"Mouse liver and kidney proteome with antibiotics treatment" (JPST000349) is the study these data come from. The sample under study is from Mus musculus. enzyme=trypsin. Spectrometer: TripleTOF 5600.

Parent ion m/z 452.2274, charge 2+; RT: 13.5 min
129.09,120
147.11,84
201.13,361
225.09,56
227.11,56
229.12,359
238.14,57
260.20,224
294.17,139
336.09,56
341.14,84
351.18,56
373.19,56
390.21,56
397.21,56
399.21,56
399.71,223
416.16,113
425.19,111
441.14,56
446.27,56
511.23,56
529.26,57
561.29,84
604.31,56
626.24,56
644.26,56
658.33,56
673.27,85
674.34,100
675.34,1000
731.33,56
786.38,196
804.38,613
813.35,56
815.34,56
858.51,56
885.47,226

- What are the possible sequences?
  VENDGELK
Estimated confidence: near certain

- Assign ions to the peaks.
  675.34 y6 | 804.38 y7 | 201.13 a2 | 229.12 b2 | 260.20 y2 | 786.38 y7-H2O | 561.29 y5 | 446.27 y4 | 626.24 b6-H2O | 644.26 b6

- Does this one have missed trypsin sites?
  Missed cleavages: none.

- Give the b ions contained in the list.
  b2 and b6.